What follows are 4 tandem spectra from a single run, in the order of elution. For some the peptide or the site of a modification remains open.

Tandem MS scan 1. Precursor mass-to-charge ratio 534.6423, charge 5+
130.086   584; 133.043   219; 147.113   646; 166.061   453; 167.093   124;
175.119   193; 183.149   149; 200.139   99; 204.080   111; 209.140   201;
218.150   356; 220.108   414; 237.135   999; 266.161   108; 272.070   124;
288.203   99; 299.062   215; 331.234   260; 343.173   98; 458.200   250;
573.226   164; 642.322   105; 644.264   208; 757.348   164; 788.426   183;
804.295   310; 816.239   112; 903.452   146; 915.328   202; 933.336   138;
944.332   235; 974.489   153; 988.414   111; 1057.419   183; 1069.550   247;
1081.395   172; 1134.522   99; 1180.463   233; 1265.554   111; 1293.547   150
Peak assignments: 147.113 = y1 +K, 218.150 = y2 +A, 331.234 = y3 +L, 788.426 = y7, 903.452 = y8 +D, 974.489 = y9 +A, 1134.522 = y10 +C[Carbamidomethyl], 237.135 = b2 +VH, 1180.463 = b9, 1293.547 = b10 +L, 130.086 = y1-NH3, 200.139 = y2-H2O, 209.140 = a2, 1265.554 = a10, 266.161 = internal-HK, 343.173 = internal-DRA, 458.200 = internal-ADDR, 133.043 = imm(C(cam))
Peptide: VHKEC[Carbamidomethyl]C[Carbamidomethyl]H[Carbamidomethyl]GDLLEC[Carbamidomethyl]ADDRADLAK
ID confidence: speculative, 25%
Other contenders: VHKE[Carbamidomethyl]C[Carbamidomethyl]C[Carbamidomethyl]HGDLLEC[Carbamidomethyl]ADDRADLAK [speculative, 5%]; VHK[Carbamidomethyl]EC[Carbamidomethyl]C[Carbamidomethyl]HGDLLEC[Carbamidomethyl]ADDRADLAK [speculative, 5%]; none of these [fair, 65%]
Too few site-determining ions to place the modification firmly.

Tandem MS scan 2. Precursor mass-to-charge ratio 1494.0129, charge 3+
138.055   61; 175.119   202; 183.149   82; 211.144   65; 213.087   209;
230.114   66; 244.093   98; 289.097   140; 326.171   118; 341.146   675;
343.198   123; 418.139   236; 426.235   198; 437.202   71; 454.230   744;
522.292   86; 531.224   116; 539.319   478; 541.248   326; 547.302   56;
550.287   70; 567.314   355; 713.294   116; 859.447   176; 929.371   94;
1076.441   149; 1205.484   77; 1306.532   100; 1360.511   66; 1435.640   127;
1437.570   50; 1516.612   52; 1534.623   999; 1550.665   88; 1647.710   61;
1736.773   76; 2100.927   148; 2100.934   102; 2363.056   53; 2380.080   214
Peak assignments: 244.093 = b2 +DQ, 341.146 = b3 +P, 454.230 = b4 +L, 437.202 = b4-NH3, 426.235 = a4
Peptide: DQPLSMIFSYC[Carbamidomethyl]SHGDLHEFLVMRSPHSDVGSTDDDRTVK with an M+1 precursor
ID confidence: tentative, 50%
Other contenders: GTAQTYRVDLNTLRGYYNQSEAGSHTLQEMYGC[Carbamidomethyl]DVGPDGR [speculative, 10%]; none of these [tentative, 40%]
Different peptides fit this precursor.

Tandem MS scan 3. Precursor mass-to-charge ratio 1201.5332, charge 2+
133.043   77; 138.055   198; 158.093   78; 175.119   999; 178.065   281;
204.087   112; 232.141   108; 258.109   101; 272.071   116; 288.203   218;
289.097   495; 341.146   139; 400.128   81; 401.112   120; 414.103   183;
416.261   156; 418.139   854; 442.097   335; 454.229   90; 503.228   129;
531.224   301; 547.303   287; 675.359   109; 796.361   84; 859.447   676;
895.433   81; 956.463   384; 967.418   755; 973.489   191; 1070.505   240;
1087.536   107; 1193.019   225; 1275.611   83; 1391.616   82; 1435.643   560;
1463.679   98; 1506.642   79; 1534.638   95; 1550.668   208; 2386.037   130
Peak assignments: none made
Peptide: unknown

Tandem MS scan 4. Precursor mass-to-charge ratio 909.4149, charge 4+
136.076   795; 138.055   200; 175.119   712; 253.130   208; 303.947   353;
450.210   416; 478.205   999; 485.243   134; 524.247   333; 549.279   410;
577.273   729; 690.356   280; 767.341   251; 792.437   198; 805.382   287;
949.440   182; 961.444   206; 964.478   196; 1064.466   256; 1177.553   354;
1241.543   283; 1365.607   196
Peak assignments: 175.119 = y1 +R, 792.437 = y8, 964.478 = y10 +GD, 136.076 = b2++ +RN, 485.243 = b4 +DV, 961.444 = b8
Peptide: RNDVFSQNMFC[Carbamidomethyl]AGDPSLKQDAC[Carbamidomethyl]QGDSGGVFAVR with an M+1 precursor
ID confidence: tentative, 60%
Other contenders: none of these [tentative, 40%]

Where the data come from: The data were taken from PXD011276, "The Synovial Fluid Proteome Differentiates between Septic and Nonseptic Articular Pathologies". The sample material stems from Equus caballus. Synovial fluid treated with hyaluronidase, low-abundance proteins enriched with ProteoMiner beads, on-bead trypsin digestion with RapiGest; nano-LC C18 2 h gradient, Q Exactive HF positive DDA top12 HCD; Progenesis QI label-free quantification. Recorded for this sample: material: synovial fluid; health: osteochondrosis; extract: ProteoMiner low-abundance protein enrichment, on-bead tryptic digest. The protein sample was treated with trypsin for digestion.